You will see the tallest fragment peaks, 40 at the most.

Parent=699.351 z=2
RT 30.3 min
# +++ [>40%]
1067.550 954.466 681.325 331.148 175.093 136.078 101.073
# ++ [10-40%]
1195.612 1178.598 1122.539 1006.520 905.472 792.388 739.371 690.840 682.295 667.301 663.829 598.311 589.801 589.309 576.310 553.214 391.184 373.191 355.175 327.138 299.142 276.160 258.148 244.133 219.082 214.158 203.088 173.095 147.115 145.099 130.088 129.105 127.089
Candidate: AMQISQYGKDEK
ID confidence: 0.99
Mods: none
Molecular formula: C59H96N16O21S
Monoisotopic mass: 1396.6657 Da
Explained intensity: 66%
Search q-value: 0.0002
Neutral mass: 1396.687 Da
Order not shown by the fragments: S5-Q6, G8-K9
Fragment annotation: y1 147.115 | y2 276.160 | y3 391.184 | y5 576.310 | y6 739.371 | y8 954.466 | y9 1067.550 | y10 1195.612 | y10(2+) 598.311 | y11(2+) 663.829 | b2 203.088 | b3 331.148 | b10 1122.539 | y1-H2O 129.105 | y1-NH3 130.088 | y2-H2O 258.148 | y10-H2O(2+) 589.309 | y10-NH3(2+) 589.801 | a2 175.093 | precursor-NH3(2+) 690.840 | internal-KD 244.133 | immonium Q 101.073 | immonium Y 136.078

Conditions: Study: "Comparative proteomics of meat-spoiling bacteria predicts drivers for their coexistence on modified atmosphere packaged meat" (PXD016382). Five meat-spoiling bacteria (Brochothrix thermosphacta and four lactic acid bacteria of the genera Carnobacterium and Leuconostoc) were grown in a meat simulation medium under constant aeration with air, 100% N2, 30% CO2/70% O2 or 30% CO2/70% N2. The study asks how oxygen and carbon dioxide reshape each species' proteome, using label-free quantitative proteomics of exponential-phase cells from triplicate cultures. Sample details: material: bacterial cells; medium: meat simulation medium; time: exponential growth phase. Enzyme used for proteolysis: trypsin. For these measurements the instrument was Q Exactive HF-X and fragmentation was done by HCD.